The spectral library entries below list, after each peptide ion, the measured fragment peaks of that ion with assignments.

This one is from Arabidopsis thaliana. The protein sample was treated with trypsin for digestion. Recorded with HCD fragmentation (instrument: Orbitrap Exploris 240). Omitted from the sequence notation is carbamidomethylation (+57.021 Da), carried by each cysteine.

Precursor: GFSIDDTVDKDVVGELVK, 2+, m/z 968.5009
110.072 21
120.081 51 F immonium
129.103 48 y(1)-H2O
130.065 18
130.087 27 y(1)-NH3
136.076 40
147.113 71 y(1)
159.092 20
173.129 23 int SI-CO
175.119 36
177.103 35 a(2)
185.165 22
187.072 13 int GE
201.123 17 int SI
205.098 21 b(2)
209.973 15
216.099 13
226.590 88
228.137 12
233.130 14
235.117 15
246.183 49 y(2)
274.120 38 b(3)-H2O
288.205 17
291.171 16
292.130 64 b(3)
316.154 14 int SID
359.208 14
359.266 25 y(3)
387.205 17 b(4)-H2O
545.331 35 y(5)
644.397 16 y(6)
651.375 12 y(12)(2+)
708.888 17 y(13)(2+)
709.379 16
743.481 20
766.399 26 y(14)(2+)
822.947 15 y(15)(2+)
823.433 14
839.464 33
846.451 17
858.494 21 y(8)
862.451 14
866.461 33 y(16)(2+)
937.552 100
951.456 13
959.494 33 parent-H2O(2+)
986.587 36 y(9)
987.550 25
1101.615 53 y(10)
1122.631 16
1143.590 12
1193.546 23 b(11)
1200.693 24 y(11)
1230.595 13
1269.596 18
1292.604 23 b(12)
1293.584 13
1301.741 30 y(12)
1391.678 19 b(13)
1413.615 13
1416.756 25 y(13)
1531.788 40 y(14)
1577.745 18 b(15)
Probability correct: 99%

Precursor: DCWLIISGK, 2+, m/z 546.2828
110.072 12
115.051 6
120.081 63
129.102 37 y(1)-H2O
130.066 10
130.087 12 y(1)-NH3
133.061 100
136.076 17
143.118 6
147.113 27 y(1)
157.098 5
157.134 18
159.077 16
159.092 66 W immonium
170.061 11
173.130 8
175.120 11
183.114 50
185.057 9
185.130 7
187.088 5
187.108 5 y(2)-NH3
199.180 11
201.125 12
204.135 21 y(2)
211.108 14
217.083 11
226.576 12
226.606 6
227.177 13
233.165 14
234.056 5
242.014 7
245.077 44
248.071 15 a(2)
248.161 14
259.040 12
261.160 10
272.176 14
276.066 65 b(2)
291.168 63 y(3)
300.173 16
319.121 7
326.137 17
344.195 7
345.178 8
362.204 26
371.134 15
400.241 5 y(7)-NH3(2+)
404.251 39 y(4)
413.255 13 int WLI
437.169 5
455.178 16
462.142 15 b(3)
475.290 30
517.335 32 y(5)
575.230 9 b(4)
622.358 48
630.420 39 y(6)
733.393 9
751.405 11
816.502 38 y(7)
832.450 5
866.427 10
Probability correct: 99%

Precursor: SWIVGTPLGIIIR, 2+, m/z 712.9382
115.050 5
120.081 29
129.102 6
130.066 6
132.081 5
136.076 26
147.114 4
153.066 3
159.093 6 W immonium
169.134 5
175.119 19 y(1)
183.149 8 int PL-CO
185.165 9 int IV-CO
187.087 9
187.145 6
197.129 6
199.182 4
201.125 3
211.144 11 int PL
213.161 6 int IV
226.574 4
226.606 3
227.104 4
235.109 3
244.094 5
246.125 32 a(2)
249.160 3
249.675 4
258.146 4 int VGT
270.146 6
271.178 3 y(2)-NH3
272.177 3
274.119 100 b(2)
283.145 3
310.214 5
324.230 4
326.171 6
387.203 22 b(3)
388.259 3
401.289 5 y(3)
423.300 4
439.257 4
481.313 4
490.193 3
498.341 14
537.761 3
567.312 3
569.377 13
571.394 5 y(5)
583.331 3
650.223 3
732.443 29
781.534 40 y(7)
845.532 7
846.534 8
882.584 10 y(8)
921.600 8
939.601 59 y(9)
947.573 3
1020.660 7 y(10)-H2O
1038.670 49 y(10)
1151.753 16 y(11)
1170.556 3
1271.586 3
Probability correct: 99%